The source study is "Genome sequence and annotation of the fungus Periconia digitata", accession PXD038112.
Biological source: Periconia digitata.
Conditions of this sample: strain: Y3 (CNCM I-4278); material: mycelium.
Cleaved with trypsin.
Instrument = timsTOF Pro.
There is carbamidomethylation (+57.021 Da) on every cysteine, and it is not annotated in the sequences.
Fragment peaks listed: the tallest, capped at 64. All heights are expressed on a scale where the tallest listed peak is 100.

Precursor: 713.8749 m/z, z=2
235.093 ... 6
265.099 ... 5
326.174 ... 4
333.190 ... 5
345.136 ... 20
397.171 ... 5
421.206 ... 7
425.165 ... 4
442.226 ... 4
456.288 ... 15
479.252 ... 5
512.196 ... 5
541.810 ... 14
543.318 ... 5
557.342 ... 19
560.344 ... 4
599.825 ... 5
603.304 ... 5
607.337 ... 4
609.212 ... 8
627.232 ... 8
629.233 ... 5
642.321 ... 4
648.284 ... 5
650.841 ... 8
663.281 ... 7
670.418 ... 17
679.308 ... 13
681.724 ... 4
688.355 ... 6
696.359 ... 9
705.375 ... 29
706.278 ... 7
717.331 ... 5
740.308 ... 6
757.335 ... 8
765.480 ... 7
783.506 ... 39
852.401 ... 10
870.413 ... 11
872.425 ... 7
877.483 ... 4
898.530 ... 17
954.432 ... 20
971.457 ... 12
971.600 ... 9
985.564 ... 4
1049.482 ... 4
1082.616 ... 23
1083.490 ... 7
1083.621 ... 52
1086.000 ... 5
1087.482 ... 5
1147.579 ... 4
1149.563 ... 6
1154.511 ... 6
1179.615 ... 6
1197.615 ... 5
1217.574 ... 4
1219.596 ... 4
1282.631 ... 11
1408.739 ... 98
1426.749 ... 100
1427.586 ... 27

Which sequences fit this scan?
  QTDPSDLITPLAR [high]

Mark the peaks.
[(345.136, "b3"), (425.165, "b4-NH3"), (456.288, "y4"), (512.196, "b5-NH3"), (541.810, "y10(2+)"), (557.342, "y5"), (627.232, "b6-NH3"), (670.418, "y6"), (705.375, "precursor-NH3(2+)"), (740.308, "b7-NH3"), (757.335, "b7"), (765.480, "y7-H2O"), (783.506, "y7"), (852.401, "b8-H2O"), (870.413, "b8"), (898.530, "y8"), (954.432, "b9-NH3"), (971.457, "b9"), (985.564, "y9"), (1082.616, "y10"), (1179.615, "y11-H2O"), (1426.749, "precursor")]

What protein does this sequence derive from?
Uncharacterized protein (PDIGIT_LOCUS6856, A0A9W4UF10), residues 66 to 78.

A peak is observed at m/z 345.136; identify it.
The peak at m/z 345.136 belongs to b3, i.e. the first 3 residues (QTD), charge 1+.

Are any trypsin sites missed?
Count: 0.

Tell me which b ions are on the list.
b3, b7, b8 and b9.